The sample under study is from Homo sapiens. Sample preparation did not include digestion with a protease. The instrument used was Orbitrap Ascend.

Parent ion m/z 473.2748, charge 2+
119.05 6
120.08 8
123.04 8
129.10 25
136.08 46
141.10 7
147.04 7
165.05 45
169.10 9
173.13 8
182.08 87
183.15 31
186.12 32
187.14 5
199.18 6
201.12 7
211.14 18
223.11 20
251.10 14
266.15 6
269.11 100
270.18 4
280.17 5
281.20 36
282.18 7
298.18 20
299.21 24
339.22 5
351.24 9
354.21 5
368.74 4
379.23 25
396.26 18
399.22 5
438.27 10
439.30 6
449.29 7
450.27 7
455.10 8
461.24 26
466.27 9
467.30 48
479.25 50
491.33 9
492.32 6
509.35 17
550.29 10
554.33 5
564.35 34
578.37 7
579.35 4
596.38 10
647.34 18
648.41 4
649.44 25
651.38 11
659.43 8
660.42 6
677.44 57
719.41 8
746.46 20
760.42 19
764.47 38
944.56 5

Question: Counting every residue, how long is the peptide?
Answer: 9 amino acid residues.

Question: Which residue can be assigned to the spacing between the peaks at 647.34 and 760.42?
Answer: They sit 113.08 apart, and that matches leucine or isoleucine (L/I) (residue mass 113.08).

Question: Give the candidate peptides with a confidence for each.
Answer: GKLPAPLSY
Confidence: 99%

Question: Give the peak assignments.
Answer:
  182.08 y1
  269.11 y2
  479.25 y4
  550.29 y5
  647.34 y6
  760.42 y7
  186.12 b2
  299.21 b3
  396.26 b4
  467.30 b5
  564.35 b6
  677.44 b7
  339.22 b7++
  764.47 b8
  251.10 y2-H2O
  461.24 y4-H2O
  169.10 b2-NH3
  281.20 b3-H2O
  282.18 b3-NH3
  379.23 b4-NH3
  449.29 b5-H2O
  450.27 b5-NH3
  659.43 b7-H2O
  746.46 b8-H2O
  439.30 a5
  649.44 a7
  173.13 LS-CO internal
  183.15 LP-CO internal
  201.12 LS internal
  211.14 LP internal
  266.15 PAP internal
  280.17 PLS-H2O internal
  298.18 PLS internal
  466.27 PAPLS internal
  136.08 immonium Y

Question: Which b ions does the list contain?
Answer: b2, b3, b4, b5, b6, b7 and b8.

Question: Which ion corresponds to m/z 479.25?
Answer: m/z 479.25 = y4; the last 4 residues (PLSY), charge 1+.

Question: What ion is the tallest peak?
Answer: mz=269.11; ion=y2; description=the last 2 residues (SY), charge 1+

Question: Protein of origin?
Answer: UDP-glucuronosyltransferase 2A3 (UGT2A3, Q6UWM9), residues 183 to 191.